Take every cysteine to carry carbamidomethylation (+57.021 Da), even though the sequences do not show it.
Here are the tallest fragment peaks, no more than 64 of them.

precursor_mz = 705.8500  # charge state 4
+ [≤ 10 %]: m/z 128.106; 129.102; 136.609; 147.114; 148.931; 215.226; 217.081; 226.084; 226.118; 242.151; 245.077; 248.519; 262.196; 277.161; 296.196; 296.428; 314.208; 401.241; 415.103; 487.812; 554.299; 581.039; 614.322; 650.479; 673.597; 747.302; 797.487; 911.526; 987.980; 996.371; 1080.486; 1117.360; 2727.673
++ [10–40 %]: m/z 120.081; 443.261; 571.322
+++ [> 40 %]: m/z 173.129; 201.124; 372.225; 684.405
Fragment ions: 147.114 (y1 +K); 372.225 (y3 +PQ); 443.261 (y4 +A); 571.322 (y5 +Q); 684.405 (y6 +I); 797.487 (y7 +I); 911.526 (y8 +N); 1080.486 (y18++); 201.124 (b2 +TV); 314.208 (b3 +L); 401.241 (b4 +S); 129.102 (y1-H2O); 554.299 (y5-NH3); 296.196 (b3-H2O); 173.129 (a2); 217.081 (DE-CO internal); 226.118 (PQ internal); 242.151 (IQ internal); 245.077 (DE internal); 120.081 (immonium F)
Rank 1: TVLSLFDEEEDKMEDQNIIQAPQK
Estimated confidence: 0.90
Modified residues: none
Calculated monoisotopic mass: 2819.3535 Da
Error: +6.2 ppm
Order not shown by the fragments: T1-V2, L5-F6, D7-Q16, P22-Q23

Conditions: The sample analysed here came from Homo sapiens. Digestion enzyme: trypsin. Peptides were fragmented with HCD.